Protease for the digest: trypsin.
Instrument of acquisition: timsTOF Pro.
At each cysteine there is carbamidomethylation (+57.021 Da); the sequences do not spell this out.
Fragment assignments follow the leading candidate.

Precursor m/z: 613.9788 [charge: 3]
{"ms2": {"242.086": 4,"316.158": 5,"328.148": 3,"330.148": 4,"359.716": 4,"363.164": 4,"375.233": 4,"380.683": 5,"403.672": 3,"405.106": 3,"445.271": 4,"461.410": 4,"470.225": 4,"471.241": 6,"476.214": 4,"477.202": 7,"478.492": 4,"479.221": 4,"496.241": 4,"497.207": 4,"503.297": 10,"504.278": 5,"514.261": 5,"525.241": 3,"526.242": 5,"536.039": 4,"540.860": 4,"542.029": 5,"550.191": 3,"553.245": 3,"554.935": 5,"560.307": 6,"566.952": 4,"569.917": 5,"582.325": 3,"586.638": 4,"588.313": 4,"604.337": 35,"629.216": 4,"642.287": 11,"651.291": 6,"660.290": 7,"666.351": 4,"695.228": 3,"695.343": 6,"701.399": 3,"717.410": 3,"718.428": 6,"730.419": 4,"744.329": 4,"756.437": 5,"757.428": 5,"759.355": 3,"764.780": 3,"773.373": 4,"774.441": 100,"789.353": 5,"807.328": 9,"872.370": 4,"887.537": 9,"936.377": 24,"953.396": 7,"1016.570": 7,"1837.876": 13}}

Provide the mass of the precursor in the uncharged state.
In daltons, 1838.915, from (m/z − 1.00728) × 3.

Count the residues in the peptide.
It has 15 residues.

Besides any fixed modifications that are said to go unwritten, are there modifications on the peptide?
Yes, as follows: oxidation on M6.

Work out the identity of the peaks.
375.233 = y3, 503.297 = y4, 604.337 = y5, 774.441 = y7, 887.537 = y8, 1016.570 = y9, 514.261 = b4, 953.396 = b7, 477.202 = b7++, 756.437 = y7-H2O, 757.428 = y7-NH3, 496.241 = b4-H2O, 660.290 = b5-NH3, 807.328 = b6-NH3, 403.672 = b6-H2O++, 936.377 = b7-NH3, 553.245 = b9-H2O++

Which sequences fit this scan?
QKQEYM(ox)ELGLTQTVR
Reliability: 0.99
Competing matches: none found

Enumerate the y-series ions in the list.
y3, y4, y5, y7, y8 and y9.